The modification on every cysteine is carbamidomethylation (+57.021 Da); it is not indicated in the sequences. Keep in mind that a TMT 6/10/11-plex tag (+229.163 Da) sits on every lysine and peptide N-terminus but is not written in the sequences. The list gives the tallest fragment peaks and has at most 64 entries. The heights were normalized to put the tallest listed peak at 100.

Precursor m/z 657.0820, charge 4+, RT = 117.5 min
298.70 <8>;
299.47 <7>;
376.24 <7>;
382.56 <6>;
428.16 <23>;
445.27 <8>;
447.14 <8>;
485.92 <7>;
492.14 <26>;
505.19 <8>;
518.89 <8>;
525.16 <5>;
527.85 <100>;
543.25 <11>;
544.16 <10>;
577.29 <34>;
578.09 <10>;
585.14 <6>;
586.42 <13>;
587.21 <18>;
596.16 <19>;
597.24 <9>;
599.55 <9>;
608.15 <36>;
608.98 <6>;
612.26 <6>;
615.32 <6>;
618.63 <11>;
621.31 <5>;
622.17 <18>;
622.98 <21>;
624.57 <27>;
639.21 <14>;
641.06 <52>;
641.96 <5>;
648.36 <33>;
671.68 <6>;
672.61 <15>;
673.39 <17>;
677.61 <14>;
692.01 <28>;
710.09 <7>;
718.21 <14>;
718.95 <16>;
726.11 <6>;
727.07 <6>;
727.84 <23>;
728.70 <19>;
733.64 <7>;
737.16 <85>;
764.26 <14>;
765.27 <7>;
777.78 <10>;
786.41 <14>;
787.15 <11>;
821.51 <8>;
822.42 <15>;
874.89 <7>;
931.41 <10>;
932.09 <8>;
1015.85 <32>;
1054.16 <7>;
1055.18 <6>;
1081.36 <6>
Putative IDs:
1) S[Phospho]PTMEQAVQTASAHLPAPAPVGR [80%]
2) SPT[Phospho]MEQAVQTASAHLPAPAPVGR [15%]
Source protein: Protein LSM14 homolog A (Lsm14a, Q8K2F8) | Organism: Mus musculus
Peak assignments for the first candidate: y4 at 428.16 | y6 at 596.16 | y8 at 764.26 | y11++ at 543.25 | y12++ at 587.21 | y15++ at 737.16 | y16++ at 786.41 | y17++ at 822.42 | b7++ at 527.85 | b14++ at 874.89 | b3-H2O or b8++ at 577.29 | b15++ or b16-H3PO4++ at 931.41 | b17++ or y20++ at 1015.85 | y6 isotope at 597.24 | y8 isotope at 765.27

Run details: Organism of origin: Mus musculus. The study asks which genetic factors drive protein phosphorylation across genetically diverse mice. Heart, kidney and liver from one male and one female mouse of each of 58 Collaborative Cross strains were profiled for proteins, phosphopeptides and transcripts. Phosphorylation QTL were mapped and mediation analysis identified kinases and other regulators. Each run is a TMT multiplex of many mice. Urea lysis, reduction/alkylation, Lys-C/trypsin digestion, TMT16plex (heart, kidney) or TMT11plex (liver) labelling with pooled reference channel, Fe-NTA phosphopeptide enrichment; nanoLC on Orbitrap Eclipse/Lumos, SPS-MS3, FAIMS. Conditions of this sample: strain: Collaborative Cross strains (mixed in multiplex); material: liver; treatment: fasted 6 hours; extract: Fe-NTA phosphopeptide enrichment; multiplexed samples: male and female mice of 58 Collaborative Cross strains plus pooled reference. The peptides come from proteins digested with trypsin. Fragmented by CID. MS2 resolution: low (0.5 m/z tolerance).